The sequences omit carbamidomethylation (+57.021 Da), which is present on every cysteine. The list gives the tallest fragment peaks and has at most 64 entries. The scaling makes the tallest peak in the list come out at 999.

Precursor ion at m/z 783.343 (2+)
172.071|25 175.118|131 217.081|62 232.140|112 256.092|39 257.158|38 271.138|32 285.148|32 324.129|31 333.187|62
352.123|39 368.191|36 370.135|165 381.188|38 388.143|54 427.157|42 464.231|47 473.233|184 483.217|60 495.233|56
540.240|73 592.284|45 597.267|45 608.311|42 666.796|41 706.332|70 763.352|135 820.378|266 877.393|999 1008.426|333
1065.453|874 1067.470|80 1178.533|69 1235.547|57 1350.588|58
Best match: SEGGGLGMGGGGGGAMTGR
Est. probability: 99%
Lower-ranked matches: n/a
Mods: none; Molecular formula: C59H100N22O24S2; Share of listed intensity explained: 83%; Bonds covered: 14 of 18; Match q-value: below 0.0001; Protein's organism: Ruegeria pomeroyi
Peak assignments: 172.071 is GGG internal, 175.118 is y1, 217.081 is b2, 232.140 is y2, 256.092 is b3-H2O, 333.187 is y3, 370.135 is b5-H2O, 388.143 is b5, 464.231 is y4, 483.217 is b6-H2O, 540.240 is b7-H2O, 592.284 is y6, 666.796 is y17-NH3^2+, 706.332 is y8, 763.352 is y9, 820.378 is y10, 877.393 is y11, 1008.426 is y12, 1065.453 is y13, 1178.533 is y14, 1235.547 is y15

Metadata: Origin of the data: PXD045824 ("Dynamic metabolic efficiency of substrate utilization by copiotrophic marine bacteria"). Organisms in this study: Alteromonas macleodii and Ruegeria pomeroyi DSS-3. Recorded for this sample: strain: DSS-3; material: cells; medium: acetate. Protease: trypsin. Measurements were performed with Orbitrap Fusion as the instrument.